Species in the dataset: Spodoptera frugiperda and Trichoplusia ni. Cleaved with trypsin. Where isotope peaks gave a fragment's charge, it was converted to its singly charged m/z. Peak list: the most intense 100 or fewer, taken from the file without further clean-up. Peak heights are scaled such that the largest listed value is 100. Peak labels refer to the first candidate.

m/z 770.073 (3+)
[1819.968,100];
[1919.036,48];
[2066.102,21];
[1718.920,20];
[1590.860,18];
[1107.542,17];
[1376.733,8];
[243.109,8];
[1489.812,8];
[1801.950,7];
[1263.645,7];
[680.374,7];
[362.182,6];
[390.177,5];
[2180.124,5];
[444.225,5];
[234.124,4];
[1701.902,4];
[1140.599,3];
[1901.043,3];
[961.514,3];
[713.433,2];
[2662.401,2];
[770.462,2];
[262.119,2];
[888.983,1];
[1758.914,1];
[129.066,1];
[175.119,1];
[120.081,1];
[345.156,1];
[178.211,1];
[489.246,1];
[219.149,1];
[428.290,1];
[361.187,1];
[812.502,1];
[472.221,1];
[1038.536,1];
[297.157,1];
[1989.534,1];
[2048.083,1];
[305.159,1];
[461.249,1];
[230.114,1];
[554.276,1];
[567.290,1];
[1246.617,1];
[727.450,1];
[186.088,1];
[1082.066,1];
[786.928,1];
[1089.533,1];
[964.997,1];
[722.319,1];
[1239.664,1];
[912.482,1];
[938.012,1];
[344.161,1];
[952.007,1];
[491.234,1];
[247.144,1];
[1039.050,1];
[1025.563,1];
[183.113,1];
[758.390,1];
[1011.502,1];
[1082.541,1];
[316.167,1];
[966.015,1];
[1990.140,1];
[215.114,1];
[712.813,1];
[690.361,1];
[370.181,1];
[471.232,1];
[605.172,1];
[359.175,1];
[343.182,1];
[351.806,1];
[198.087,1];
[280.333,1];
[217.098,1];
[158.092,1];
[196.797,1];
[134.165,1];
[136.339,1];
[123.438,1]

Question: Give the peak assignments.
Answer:
m/z 1819.968: y(17)
m/z 1919.036: y(18)
m/z 2066.102: y(19)
m/z 1718.920: y(16)
m/z 1590.860: y(15)
m/z 1107.542: y(11)
m/z 1376.733: y(13)
m/z 243.109: b(3)
m/z 1489.812: y(14)
m/z 1801.950: y(17)-18
m/z 1263.645: y(12)
m/z 680.374: y(6)
m/z 362.182: a(4)
m/z 390.177: b(4)
m/z 234.124: int. NF-28
m/z 1701.902: y(16)-17
m/z 262.119: int. NF
m/z 129.066: b(2)
m/z 175.119: y(1)
m/z 120.081: imm. F
m/z 489.246: b(5)
m/z 219.149: int. FV-28
m/z 361.187: int. NFV
m/z 472.221: b(5)-17
m/z 2048.083: y(19)-18
m/z 305.159: y(2)-17
m/z 461.249: a(5)
m/z 230.114: int. TQ
m/z 554.276: y(11)^2
m/z 567.290: y(5)
m/z 1246.617: y(12)-17
m/z 186.088: int. AN
m/z 1082.066: y(20)-17^2
m/z 786.928: y(15)-18^2
m/z 1089.533: y(11)-18
m/z 247.144: int. FV
m/z 215.114: a(3)
m/z 471.232: b(5)-18
m/z 158.092: y(1)-17

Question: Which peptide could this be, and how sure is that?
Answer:
1. GANFVTQTLLRPGASDLTGSFR (prob. 99%)

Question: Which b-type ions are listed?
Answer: b2, b3, b4 and b5.

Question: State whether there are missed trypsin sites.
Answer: It has none.

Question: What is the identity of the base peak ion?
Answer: What appears at m/z 1819.968 is y(17), namely the last 17 residues (TQTLLRPGASDLTGSFR), charge 1+.

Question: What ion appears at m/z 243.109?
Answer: The signal at m/z 243.109 corresponds to b(3), namely the first 3 residues (GAN), charge 1+.